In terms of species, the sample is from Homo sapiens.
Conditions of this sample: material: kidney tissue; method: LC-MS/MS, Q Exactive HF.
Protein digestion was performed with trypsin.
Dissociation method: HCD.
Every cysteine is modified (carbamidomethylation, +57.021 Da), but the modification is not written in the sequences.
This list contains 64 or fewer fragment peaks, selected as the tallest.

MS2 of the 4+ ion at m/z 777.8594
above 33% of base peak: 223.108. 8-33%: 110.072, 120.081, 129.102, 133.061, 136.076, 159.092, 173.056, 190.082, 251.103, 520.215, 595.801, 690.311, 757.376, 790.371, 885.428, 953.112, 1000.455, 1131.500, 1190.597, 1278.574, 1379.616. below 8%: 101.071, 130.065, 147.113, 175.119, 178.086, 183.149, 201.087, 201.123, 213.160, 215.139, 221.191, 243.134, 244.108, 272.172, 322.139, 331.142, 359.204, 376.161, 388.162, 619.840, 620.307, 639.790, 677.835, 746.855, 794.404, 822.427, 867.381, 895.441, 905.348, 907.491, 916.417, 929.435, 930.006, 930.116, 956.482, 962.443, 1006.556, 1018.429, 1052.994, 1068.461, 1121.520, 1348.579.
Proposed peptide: SYADQSTLHAEDPLSITFMDQHNFSPR with an M+1 precursor
Confidence in the match: highly likely, 90%
Could also be: none in contention
PTMs: none
Bond coverage: 17 of 26
Protein match: Receptor-type tyrosine-protein phosphatase kappa (PTPRK, Q15262)
Measured neutral mass: 3107.408 Da (M+1 peak)
Residues the ladder does not order: S1-Y2, D4-L8, A10-D12, P13-L14, N23-F24
Identified fragments:
- 101.071: Imm-Q
- 110.072: Imm-H
- 120.081: Imm-F
- 136.076: Imm-Y
- 175.119: y1
- 201.087: int. AE
- 201.123: int. LS
- 215.139: int. TL
- 223.108: a2
- 251.103: b2
- 272.172: y2
- 322.139: b3
- 359.204: y3
- 620.307: y5
- 639.790: y10++
- 690.311: y11++
- 746.855: y12++
- 757.376: y6
- 790.371: y13++
- 885.428: y7
- 895.441: y15++
- 929.435: y24+++
- 953.112: y25+++
- 1000.455: y8
- 1052.994: y18++
- 1121.520: y19++
- 1131.500: y9
- 1278.574: y10
- 1379.616: y11